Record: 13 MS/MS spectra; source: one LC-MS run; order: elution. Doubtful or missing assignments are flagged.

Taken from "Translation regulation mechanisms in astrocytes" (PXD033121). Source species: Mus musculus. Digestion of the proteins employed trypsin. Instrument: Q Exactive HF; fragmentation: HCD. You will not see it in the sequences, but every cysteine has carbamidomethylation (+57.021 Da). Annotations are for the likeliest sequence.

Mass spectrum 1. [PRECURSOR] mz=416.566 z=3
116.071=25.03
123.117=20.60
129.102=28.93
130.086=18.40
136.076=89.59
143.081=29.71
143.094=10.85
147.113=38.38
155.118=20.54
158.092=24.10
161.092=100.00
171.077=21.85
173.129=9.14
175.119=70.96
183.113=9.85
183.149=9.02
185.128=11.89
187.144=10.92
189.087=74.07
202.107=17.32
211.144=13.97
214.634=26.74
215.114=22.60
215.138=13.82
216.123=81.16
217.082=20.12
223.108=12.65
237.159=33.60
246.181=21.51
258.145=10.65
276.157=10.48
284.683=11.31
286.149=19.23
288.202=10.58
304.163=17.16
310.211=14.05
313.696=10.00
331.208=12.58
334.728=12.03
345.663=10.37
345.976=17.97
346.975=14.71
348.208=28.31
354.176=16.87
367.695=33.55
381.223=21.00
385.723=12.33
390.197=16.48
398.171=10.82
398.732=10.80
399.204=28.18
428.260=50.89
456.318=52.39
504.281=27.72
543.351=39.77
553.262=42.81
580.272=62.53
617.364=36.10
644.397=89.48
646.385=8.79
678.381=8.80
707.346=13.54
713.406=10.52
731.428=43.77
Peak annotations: -
What it could be: no confident match

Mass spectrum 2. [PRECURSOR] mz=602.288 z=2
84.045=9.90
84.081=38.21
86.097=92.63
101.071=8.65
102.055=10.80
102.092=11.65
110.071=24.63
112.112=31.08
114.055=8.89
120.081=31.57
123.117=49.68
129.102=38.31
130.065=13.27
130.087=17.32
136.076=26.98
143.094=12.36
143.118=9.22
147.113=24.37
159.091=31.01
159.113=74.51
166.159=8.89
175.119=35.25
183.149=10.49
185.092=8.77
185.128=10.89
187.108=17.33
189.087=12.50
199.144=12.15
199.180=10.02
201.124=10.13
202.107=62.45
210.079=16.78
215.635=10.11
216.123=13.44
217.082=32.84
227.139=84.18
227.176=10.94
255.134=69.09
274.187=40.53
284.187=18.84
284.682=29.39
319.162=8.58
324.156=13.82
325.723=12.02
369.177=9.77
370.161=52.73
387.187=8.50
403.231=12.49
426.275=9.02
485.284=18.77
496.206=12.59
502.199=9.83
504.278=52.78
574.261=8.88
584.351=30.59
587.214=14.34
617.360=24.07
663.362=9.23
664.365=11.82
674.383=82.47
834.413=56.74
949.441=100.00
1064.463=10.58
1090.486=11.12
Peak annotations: y1 175.119, y2 274.187, y3 403.231, y4 504.278, y5 617.360, y6 674.383, y7 834.413, y8 949.441, y9 1064.463, b2 255.134, b3 370.161, b5 587.214, a1 112.112, a2 227.139, immonium E-H2O 84.045, immonium L/I 86.097, immonium E 102.055
What it could be:
1) [+26.0157]-LDDCGLTEVR, high, 90%
Modifications: an acetaldehyde adduct on the N-terminus

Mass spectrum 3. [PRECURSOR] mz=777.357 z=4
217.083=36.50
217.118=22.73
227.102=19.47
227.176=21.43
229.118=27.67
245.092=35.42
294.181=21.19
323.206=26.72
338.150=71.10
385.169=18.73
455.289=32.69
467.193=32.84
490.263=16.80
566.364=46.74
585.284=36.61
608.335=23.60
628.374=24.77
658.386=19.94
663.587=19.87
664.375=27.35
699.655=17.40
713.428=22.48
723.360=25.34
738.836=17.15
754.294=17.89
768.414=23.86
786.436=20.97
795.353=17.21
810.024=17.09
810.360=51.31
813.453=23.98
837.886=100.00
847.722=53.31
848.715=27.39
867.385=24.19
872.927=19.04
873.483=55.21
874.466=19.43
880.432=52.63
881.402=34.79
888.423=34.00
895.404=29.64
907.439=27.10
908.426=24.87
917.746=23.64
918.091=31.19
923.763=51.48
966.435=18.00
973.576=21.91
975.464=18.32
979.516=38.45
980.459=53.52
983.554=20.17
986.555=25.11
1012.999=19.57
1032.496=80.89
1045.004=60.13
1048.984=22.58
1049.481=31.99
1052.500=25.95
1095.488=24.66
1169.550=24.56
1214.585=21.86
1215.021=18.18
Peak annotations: y5 658.386, y8 975.464, y9 1032.496, y10 1169.550, y10++ 585.284, y13++ 738.836, y15++ 837.886, y16++ 895.404, y18++ 980.459, y19++ 1048.984, y19+++ 699.655, y22+++ 810.024, y23+++ 847.722, y25+++ 923.763, b2 338.150, b3 467.193, b7 881.402, y19++ M+1 1049.481
What it could be:
1) FW[+3.9949]EVISDEHGIDPTGSYHGDSDLQLER, high, 90%
Modifications: oxidation to kynurenine on W2

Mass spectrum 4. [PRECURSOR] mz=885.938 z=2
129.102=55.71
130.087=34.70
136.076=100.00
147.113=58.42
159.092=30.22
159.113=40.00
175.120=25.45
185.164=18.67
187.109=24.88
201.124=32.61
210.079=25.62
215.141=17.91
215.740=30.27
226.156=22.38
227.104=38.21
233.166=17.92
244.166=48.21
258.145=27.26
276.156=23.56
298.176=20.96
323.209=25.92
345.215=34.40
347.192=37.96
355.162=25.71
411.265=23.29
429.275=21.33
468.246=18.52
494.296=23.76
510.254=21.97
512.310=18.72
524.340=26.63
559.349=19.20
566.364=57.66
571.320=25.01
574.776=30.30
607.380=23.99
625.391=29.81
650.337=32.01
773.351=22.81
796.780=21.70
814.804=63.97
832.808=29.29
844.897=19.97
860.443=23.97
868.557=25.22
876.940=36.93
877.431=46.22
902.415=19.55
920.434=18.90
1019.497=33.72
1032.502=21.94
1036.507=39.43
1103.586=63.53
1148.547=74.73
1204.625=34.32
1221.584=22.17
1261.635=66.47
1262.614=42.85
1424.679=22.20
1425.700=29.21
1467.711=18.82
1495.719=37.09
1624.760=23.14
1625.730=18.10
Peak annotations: y1 147.113, y2 276.156, y3 347.192, y4 510.254, y11 1221.584, y13 1425.700, b8 920.434, b9 1019.497, b10 1148.547, b10++ 574.776, b11 1261.635, b12 1424.679, b13 1495.719, b14 1624.760, y1-H2O 129.102, y1-NH3 130.087, y2-H2O 258.145, b8-H2O 902.415, precursor-H2O++ 876.940, precursor-NH3++ 877.431, immonium Y 136.076
What it could be:
1) [+42.0106]-RFGFPEGSVELYAEK, very low, 30%
2) other, moderate, 70%

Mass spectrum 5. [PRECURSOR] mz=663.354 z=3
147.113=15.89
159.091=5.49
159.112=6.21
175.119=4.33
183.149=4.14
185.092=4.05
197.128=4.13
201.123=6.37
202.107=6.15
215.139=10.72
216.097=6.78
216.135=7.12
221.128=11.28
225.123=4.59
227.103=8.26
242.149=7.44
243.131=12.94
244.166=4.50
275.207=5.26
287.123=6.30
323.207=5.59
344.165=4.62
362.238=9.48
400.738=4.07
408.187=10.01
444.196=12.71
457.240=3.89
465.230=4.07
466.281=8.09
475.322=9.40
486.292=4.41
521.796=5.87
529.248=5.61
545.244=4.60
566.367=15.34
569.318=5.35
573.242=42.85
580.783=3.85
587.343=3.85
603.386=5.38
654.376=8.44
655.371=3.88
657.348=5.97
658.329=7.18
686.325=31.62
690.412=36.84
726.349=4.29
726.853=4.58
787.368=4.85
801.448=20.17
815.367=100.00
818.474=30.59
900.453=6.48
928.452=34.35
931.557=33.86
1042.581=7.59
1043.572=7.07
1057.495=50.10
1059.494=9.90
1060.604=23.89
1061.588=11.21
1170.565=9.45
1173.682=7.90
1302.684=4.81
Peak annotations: y1 147.113, y2 275.207, y3 362.238, y4 475.322, y5 603.386, y6 690.412, y7 818.474, y8 931.557, y8++ 466.281, y9 1060.604, y10 1173.682, y10++ 587.343, b5 573.242, b5++ 287.123, b6 686.325, b7 815.367, b7++ 408.187, b8 928.452, b9 1057.495, b9++ 529.248, b10 1170.565, y7-NH3 801.448, y7-H2O++ 400.738, y9-H2O 1042.581, y9-NH3 1043.572, y9-H2O++ 521.796, a5 545.244, a6 658.329, a7 787.368, a8 900.453, precursor-H2O+++ 657.348, internal-LS 201.123, internal-QS 216.097, internal-SK 216.135, internal-LQ 242.149, internal-LQSQ 457.240
What it could be:
1) HGVQELEIELQSQLSKK with a sodium ion in place of a proton (+21.982 Da); the site is not settled, high, 90%

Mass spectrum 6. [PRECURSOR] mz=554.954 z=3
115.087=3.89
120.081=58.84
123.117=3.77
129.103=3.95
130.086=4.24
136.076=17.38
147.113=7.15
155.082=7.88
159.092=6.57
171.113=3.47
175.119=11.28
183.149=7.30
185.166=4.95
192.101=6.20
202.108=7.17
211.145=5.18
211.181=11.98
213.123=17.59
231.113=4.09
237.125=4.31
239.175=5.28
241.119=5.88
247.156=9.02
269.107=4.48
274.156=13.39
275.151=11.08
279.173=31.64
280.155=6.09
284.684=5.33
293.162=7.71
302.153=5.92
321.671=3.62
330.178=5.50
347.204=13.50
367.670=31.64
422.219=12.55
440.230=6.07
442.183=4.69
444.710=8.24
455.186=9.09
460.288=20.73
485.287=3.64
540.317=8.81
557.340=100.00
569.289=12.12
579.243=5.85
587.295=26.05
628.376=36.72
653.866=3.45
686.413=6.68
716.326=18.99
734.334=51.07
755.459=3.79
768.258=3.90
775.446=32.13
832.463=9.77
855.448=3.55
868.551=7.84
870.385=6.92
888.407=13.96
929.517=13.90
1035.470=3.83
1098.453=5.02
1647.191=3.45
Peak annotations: y1 175.119, y3 347.204, y4 460.288, y5 557.340, y5++ 279.173, y6 628.376, y7 775.446, y8 832.463, y9 929.517, b2 293.162, b3 440.230, b4 587.295, b5 734.334, b5++ 367.670, b7 888.407, b7++ 444.710, b8 1035.470, y3-NH3 330.178, y5-NH3 540.317, b2-H2O 275.151, b3-H2O 422.219, b4-H2O 569.289, b5-H2O 716.326, b7-H2O 870.385, internal-PG 155.082, internal-PL-CO 183.149, internal-PL 211.145, internal-FFM[+15.9949] 442.183, immonium F 120.081
What it could be:
1) [+42.0106]-LHFFM[+15.9949]PGFAPLTAR, high, 85%
2) other, very low, 15%
Modifications: acetylation on the N-terminus and oxidation on M5

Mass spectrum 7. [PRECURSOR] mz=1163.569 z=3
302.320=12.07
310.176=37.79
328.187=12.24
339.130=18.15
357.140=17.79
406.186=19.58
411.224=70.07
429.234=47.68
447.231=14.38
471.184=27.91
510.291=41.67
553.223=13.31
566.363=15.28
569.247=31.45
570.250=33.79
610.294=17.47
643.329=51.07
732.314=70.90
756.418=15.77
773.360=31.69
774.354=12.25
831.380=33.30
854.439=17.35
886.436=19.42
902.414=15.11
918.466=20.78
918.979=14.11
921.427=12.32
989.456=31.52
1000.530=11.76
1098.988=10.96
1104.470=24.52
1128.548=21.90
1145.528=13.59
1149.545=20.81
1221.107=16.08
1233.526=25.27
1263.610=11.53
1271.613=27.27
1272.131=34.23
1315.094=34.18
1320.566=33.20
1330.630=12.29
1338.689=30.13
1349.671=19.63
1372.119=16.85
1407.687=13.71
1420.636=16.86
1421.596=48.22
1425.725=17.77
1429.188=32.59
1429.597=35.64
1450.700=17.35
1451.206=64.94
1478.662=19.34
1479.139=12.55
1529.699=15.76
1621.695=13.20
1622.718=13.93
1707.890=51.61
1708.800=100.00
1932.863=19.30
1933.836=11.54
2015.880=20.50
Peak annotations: y3 406.186, y4 569.247, y5 732.314, y6 831.380, y7 902.414, y8 989.456, y9 1104.470, y10 1233.526, y11 1320.566, y12 1421.596, y14 1621.695, y30++ 1708.800, y25-H2O++ 1429.188, b14-H2O 1450.700, b27-H2O++ 1451.206, internal-LTVD 429.234, y4 M+1 570.250
What it could be:
1) AILTVDKSSSTAYMELRSLTSEDSAVYYCAR at M+1, high, 90%
Modifications: only the fixed ones

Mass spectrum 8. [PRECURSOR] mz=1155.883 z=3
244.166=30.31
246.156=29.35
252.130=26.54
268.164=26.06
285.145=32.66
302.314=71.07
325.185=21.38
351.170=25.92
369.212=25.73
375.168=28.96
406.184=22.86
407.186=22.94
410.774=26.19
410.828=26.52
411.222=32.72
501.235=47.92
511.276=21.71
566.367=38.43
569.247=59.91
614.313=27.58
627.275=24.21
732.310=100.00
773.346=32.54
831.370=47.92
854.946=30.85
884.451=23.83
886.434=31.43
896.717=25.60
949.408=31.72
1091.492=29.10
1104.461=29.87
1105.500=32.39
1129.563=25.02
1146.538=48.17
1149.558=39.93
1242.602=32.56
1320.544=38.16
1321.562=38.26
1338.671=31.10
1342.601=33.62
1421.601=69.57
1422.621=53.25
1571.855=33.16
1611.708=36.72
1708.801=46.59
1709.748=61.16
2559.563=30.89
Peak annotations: y2 246.156, y3 406.184, y4 569.247, y5 732.310, y6 831.370, y9 1104.461, y11 1320.544, y12 1421.601, b3-H2O 268.164, b4-H2O 369.212, b9-NH3 886.434
What it could be:
1) ATLTVDKSSSTAHM[+15.9949]ELRSLTSEDSAVYYCAR, high, 85%
2) other, very low, 15%
Modifications: oxidation on M14

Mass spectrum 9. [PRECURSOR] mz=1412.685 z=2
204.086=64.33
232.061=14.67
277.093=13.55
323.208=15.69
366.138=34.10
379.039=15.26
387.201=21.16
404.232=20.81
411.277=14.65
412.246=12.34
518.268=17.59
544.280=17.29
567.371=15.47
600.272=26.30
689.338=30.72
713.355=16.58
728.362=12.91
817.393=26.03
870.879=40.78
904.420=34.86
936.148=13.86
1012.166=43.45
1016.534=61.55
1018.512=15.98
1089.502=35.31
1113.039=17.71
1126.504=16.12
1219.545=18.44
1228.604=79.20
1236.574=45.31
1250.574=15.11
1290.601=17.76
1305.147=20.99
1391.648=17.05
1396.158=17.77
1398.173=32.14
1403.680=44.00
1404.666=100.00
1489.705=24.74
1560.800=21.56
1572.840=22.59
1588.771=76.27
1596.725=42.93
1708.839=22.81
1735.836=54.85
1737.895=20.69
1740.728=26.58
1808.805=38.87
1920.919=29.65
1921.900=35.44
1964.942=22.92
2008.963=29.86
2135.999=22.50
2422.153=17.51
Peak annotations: y3 404.232, y4 518.268, y6 689.338, y8 817.393, y9 904.420, y11 1089.502, y12 1236.574, y15 1596.725, y17 1808.805, y18 1964.942, y20++ 1113.039, b6 600.272, b7 713.355, b9 1016.534, b11 1228.604, b13 1489.705, b14 1588.771, b15 1735.836, b17 1920.919, b20 2135.999, y3-NH3 387.201, y12-NH3 1219.545, precursor-H2O++ 1403.680
What it could be:
1) [+26.0157]-SGPFGQIFRPDNFVFGQSGAGNNWAK, moderate, 80%
2) other, very low, 20%

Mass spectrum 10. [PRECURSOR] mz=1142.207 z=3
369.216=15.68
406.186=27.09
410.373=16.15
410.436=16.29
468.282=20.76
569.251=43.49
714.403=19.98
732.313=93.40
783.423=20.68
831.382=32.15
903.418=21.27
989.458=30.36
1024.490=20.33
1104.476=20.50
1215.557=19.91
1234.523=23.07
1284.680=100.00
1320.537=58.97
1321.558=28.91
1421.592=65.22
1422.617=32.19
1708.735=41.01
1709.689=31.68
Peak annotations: y3 406.186, y4 569.251, y5 732.313, y6 831.382, y8 989.458, y9 1104.476, y11 1320.537, y12 1421.592, y15 1708.735, b4-H2O 369.216, b5-H2O 468.282
What it could be:
1) ATLTVDKSSSTAYM[+15.9949]QLSSLTSEDSAVYYCAR at M+3, high, 85%
2) other, very low, 15%
Modifications: oxidation on M14

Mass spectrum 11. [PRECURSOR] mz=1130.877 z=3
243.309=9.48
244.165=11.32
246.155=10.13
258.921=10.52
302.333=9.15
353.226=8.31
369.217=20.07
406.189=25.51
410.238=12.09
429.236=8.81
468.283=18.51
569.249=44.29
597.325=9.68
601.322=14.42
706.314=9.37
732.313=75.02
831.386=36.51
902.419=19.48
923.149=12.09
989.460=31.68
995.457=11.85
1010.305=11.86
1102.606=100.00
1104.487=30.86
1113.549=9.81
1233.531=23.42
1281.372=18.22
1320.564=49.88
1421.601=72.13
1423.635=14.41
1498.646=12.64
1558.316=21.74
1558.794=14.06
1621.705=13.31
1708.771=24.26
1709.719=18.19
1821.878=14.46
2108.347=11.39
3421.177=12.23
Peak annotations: y2 246.155, y3 406.189, y4 569.249, y5 732.313, y6 831.386, y7 902.419, y8 989.460, y9 1104.487, y10 1233.531, y11 1320.564, y17++ 995.457, b6 601.322, b4-H2O 369.217, b5-H2O 468.283, internal-LTVD 429.236
What it could be:
1) ATLTVDKSSGTAHMELRSLASEDSAVYYCAR at M+1, high, 90%
Modifications: only the fixed ones

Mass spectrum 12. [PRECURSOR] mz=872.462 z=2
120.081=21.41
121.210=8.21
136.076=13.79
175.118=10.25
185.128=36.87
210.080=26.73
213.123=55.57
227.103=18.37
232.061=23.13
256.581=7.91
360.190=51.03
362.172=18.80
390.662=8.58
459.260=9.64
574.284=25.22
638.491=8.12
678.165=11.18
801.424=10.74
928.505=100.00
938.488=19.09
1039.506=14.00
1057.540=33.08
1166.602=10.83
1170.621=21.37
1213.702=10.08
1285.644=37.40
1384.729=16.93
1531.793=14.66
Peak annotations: y1 175.118, y8 928.505, y9 1057.540, y10 1170.621, y11 1285.644, y12 1384.729, y13 1531.793, b2 213.123, b3 360.190, b4 459.260, b5 574.284, a2 185.128, internal-EP 227.103, internal-FVD 362.172, immonium F 120.081
What it could be:
1) [+42.0106]-AVFVDLEPTVIDEVR, high, 85%
2) other, very low, 15%
Modifications: acetylation on the N-terminus

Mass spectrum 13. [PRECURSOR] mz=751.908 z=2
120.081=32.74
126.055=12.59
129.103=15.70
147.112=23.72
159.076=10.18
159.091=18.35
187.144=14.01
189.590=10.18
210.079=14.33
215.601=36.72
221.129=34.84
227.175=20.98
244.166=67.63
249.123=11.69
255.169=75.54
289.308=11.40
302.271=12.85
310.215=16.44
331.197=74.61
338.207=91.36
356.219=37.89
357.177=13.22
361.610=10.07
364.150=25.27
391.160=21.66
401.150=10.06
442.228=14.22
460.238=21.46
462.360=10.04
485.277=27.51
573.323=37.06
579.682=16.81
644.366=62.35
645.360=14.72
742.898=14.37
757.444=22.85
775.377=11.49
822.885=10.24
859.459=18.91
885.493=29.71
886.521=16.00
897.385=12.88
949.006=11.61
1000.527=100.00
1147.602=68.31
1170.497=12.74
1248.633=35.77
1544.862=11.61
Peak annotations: y1 147.112, y2 244.166, y3 331.197, y4 460.238, y5 573.323, y6 644.366, y7 757.444, y8 885.493, y9 1000.527, y10 1147.602, y11 1248.633, b2 255.169, b3 356.219, b7 859.459, y1-H2O 129.103, y4-H2O 442.228, b3-H2O 338.207, b4-H2O 485.277, a2 227.175, precursor-H2O++ 742.898, internal-TF-CO 221.129, internal-TF 249.123, internal-DQL 357.177, internal-TFD 364.150, internal-FDQ 391.160, immonium F 120.081
What it could be:
1) [+27.9949]-ILTFDQLALESPK, high, 85%
2) other, very low, 15%
Modifications: formylation on the N-terminus